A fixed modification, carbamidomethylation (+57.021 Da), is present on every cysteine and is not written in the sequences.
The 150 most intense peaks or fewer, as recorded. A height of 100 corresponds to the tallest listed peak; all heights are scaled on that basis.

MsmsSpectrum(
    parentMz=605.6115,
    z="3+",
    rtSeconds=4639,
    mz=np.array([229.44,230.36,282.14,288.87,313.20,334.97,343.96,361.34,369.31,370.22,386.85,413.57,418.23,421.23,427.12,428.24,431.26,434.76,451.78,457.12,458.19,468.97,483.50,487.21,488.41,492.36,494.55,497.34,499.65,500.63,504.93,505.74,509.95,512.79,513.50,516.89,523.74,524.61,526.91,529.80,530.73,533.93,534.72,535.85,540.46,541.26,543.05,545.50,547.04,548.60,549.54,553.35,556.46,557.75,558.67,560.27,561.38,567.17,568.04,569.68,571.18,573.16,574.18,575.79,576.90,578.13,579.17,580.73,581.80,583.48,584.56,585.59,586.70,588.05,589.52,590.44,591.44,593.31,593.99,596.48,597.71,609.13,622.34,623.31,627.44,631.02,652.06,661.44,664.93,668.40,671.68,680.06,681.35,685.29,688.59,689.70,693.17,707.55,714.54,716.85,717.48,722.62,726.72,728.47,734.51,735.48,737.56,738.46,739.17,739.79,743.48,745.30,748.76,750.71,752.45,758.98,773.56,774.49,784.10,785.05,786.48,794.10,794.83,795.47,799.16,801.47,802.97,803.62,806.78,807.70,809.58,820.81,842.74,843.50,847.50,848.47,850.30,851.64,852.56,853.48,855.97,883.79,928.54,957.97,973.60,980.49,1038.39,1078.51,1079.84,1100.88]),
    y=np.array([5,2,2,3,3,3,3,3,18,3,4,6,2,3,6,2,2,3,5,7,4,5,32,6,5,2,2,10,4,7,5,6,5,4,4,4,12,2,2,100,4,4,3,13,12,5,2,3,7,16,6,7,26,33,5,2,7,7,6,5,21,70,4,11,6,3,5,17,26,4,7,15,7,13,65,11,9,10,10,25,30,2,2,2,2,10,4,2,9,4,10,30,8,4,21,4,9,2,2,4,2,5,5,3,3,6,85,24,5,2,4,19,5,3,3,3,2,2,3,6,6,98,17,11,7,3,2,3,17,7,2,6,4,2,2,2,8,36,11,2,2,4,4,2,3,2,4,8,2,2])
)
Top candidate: LDIDT[Phospho]PDIDIHGPEGK
P(correct): 99%
Modified residues: phosphorylation on T5 | Chemical formula: C75H120N19O31P | Calculated mass: 1813.8135 Da | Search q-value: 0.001 | Protein: AHNAK nucleoprotein (Ahnak, E9Q616) | Protein positions: 4338-4353 | Species: Mus musculus | Residues whose order the peaks leave open: I3-D4, P6-D7, I8-D9, G12-E14, G15-K16
What each peak is: 487.21 is y5, 369.31 is y7++, 483.50 is y9++, 589.52 is y11++, 680.06 is y12++, 794.10 is y14++, 529.80 is y14+++, 851.64 is y15++, 850.30 is b7, 1078.51 is b9, 596.48 is b10++, 664.93 is b11++, 806.78 is b14++, 631.02 is y12-H3PO4++, 688.59 is y13-H3PO4++, 693.17 is b13-H3PO4++ or b12++, 737.56 is y13++ or y7, 573.16 is precursor-H3PO4+++

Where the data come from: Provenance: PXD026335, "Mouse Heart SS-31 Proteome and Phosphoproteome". organism=Mus musculus. The sample: material: heart; extract: phosphopeptide enrichment (Fe-IMAC); method: LTQ Orbitrap Velos, CID ion trap MS/MS. For digestion, trypsin was used. The method of fragmentation was CID. MS2 resolution: low (0.5 m/z tolerance).